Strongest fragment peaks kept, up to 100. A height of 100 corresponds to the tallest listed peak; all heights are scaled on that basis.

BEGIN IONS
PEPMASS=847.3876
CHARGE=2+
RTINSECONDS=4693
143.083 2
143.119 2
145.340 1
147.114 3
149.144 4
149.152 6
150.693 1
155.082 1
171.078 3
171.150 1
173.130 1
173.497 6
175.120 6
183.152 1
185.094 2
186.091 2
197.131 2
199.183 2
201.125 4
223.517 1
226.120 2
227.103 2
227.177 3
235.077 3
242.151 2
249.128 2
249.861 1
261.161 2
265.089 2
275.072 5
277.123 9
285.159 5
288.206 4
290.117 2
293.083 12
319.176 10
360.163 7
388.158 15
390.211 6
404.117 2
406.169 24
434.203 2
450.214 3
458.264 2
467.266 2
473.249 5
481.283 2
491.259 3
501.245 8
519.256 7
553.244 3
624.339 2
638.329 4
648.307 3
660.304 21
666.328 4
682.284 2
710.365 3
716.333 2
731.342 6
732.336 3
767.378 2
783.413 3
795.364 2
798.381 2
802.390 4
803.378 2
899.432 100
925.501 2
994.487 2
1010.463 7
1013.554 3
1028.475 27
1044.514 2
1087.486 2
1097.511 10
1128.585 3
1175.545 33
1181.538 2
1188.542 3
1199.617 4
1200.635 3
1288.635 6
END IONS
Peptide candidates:
  EM[Dioxidation]LLFEPAAPEDSGR 0.90
Monoisotopic mass: 1692.7665 Da
Intensity explained: 71%
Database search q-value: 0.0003
Neutral mass: 1692.761 Da
Order taken from the database: E1-M2, P10-E11, S13-G14
Fragment matches: 175.120 = y_1, 319.176 = y_3, 434.203 = y_4, 660.304 = y_6, 731.342 = y_7, 802.390 = y_8, 899.432 = y_9, 450.214 = y_9(2+), 1028.475 = y_10, 1175.545 = y_11, 1288.635 = y_12, 293.083 = b_2, 406.169 = b_3, 519.256 = b_4, 666.328 = b_5, 795.364 = b_6, 1010.463 = y_10-18, 275.072 = b_2-18, 388.158 = b_3-18, 501.245 = b_4-18, 648.307 = b_5-18, 265.089 = a_2, 491.259 = a_4, 638.329 = a_5, 767.378 = a_6, 143.083 = int AA, 199.183 = int LL-28, 227.103 = int EP, 227.177 = int LL, 249.128 = int M[Dioxidation]L-28, 261.161 = int LF, 277.123 = int M[Dioxidation]L, 390.211 = int M[Dioxidation]LL

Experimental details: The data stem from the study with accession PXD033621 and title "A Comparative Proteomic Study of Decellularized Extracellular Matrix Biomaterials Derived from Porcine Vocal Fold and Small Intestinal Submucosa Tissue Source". The origin of the sample is Sus scrofa. Experimental condition: material: small intestinal submucosa; treatment: decellularized (commercial). Digestion of the proteins employed trypsin. MS instrument: Orbitrap Fusion.